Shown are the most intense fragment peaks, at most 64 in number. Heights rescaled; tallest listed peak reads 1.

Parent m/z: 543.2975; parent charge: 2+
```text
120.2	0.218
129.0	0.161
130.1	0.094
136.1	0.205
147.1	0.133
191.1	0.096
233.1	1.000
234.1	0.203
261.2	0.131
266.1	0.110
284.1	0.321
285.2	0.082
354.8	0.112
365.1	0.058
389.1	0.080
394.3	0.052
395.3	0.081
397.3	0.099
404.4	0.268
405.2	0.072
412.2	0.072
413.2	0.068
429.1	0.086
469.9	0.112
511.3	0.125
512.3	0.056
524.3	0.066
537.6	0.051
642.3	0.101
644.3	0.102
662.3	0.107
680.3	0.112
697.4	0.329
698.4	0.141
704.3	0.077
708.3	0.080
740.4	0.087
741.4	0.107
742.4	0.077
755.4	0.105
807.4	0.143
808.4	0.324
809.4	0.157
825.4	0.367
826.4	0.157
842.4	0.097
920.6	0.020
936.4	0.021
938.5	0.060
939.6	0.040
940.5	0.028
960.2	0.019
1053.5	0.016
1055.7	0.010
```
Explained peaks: [(129.0, "y1-18"), (147.1, "y1"), (233.1, "a2"), (261.2, "b2"), (266.1, "y2-18"), (284.1, "y2"), (389.1, "b3"), (397.3, "y3"), (469.9, "y7^2"), (511.3, "y4"), (512.3, "y4 13C"), (680.3, "y5-17"), (697.4, "y5"), (698.4, "y5 13C"), (807.4, "y6-18"), (808.4, "y6-17"), (809.4, "y6-17 13C"), (825.4, "y6"), (826.4, "y6 13C"), (920.6, "y7-18"), (938.5, "y7")]
Peptide call: FIQWNIHK, very strong
Modified residues: none
Calculated monoisotopic mass: 1084.5818 Da
Explained intensity: 58%
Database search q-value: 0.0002
From protein: WD repeat-containing protein 91 (Wdr91, Q7TMQ7)
Location: 629-636
Species: Mus musculus
Neutral mass: 1084.580 Da

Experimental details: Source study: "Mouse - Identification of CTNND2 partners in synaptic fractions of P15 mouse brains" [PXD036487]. Sample origin: Mus musculus. Sample conditions: strain: Swiss; material: brain synaptic membrane fraction; time: postnatal day 15. Proteolysis: trypsin. The peptide ions were fragmented by HCD; the mass spectrometer was Orbitrap Fusion. Fragment tolerance: 0.5 m/z.